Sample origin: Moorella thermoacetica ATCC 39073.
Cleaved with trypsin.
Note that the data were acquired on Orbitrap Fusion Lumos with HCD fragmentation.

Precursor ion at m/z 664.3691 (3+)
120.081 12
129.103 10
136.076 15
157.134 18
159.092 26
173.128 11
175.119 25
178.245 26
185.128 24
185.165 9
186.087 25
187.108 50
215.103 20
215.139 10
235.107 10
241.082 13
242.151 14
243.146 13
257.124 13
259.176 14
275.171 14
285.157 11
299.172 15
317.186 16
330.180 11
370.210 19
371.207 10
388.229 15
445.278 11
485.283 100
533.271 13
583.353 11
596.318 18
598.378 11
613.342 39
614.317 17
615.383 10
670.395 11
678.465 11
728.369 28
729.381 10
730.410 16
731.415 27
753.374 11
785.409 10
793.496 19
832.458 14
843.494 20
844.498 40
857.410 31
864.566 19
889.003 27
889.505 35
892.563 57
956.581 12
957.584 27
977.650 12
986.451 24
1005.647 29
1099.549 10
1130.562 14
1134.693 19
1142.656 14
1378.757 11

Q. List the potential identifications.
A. DVLVRPIVLEEDQPAAAR
Chance of being right: 0.99
Competing matches: none found

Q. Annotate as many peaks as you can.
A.
m/z 175.119: y1
m/z 388.229: y4
m/z 485.283: y5
m/z 243.146: y5(2+)
m/z 613.342: y6
m/z 728.369: y7
m/z 857.410: y8
m/z 986.451: y9
m/z 1099.549: y10
m/z 832.458: y15(2+)
m/z 889.003: y16(2+)
m/z 215.103: b2
m/z 583.353: b5
m/z 793.496: b7
m/z 892.563: b8
m/z 1005.647: b9
m/z 1134.693: b10
m/z 1378.757: b12
m/z 371.207: y4-NH3
m/z 596.318: y6-NH3
m/z 187.108: a2
m/z 864.566: a8
m/z 977.650: a9
m/z 889.505: y16(2+) 13C